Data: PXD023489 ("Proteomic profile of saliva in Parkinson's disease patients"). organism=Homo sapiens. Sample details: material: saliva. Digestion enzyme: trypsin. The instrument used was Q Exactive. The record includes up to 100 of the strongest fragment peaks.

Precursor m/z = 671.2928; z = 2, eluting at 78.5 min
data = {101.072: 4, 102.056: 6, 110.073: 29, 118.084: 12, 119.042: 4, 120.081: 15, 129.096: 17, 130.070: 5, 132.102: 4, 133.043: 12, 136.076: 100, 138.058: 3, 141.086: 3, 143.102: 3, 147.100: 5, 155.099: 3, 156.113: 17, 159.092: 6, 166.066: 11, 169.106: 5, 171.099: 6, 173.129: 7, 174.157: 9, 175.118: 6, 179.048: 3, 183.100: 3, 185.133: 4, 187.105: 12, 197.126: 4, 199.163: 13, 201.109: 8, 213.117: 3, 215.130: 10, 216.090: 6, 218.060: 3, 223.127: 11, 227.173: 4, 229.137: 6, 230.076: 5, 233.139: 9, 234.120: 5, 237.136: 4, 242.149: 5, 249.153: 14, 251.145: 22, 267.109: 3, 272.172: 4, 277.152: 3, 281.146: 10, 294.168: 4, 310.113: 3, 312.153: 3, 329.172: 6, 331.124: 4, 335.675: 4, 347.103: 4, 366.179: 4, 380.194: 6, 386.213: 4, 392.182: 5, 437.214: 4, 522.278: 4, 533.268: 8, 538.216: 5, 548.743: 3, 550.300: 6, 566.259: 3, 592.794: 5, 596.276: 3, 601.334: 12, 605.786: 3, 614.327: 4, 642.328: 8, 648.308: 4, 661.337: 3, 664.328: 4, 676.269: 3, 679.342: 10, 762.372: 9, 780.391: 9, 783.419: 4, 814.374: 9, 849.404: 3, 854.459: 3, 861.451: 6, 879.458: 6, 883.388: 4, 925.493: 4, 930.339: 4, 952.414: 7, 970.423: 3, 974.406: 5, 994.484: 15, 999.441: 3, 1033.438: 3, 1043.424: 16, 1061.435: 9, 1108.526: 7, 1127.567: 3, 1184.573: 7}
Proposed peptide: LYDLHGDC[Carbamidomethyl]SYV - 80% or anything else - 20%
Peak annotations:
* 110.073 = imm. H
* 118.084 = y1
* 133.043 = imm. C(cam)
* 136.076 = imm. Y
* 277.152 = b2
* 281.146 = y2
* 310.113 = int HGD
* 366.179 = int DLH
* 392.182 = b3
* 614.327 = a5
* 642.328 = b5
* 814.374 = b7
* 974.406 = b8
* 1033.438 = a9
* 1043.424 = b9-H2O
* 1061.435 = b9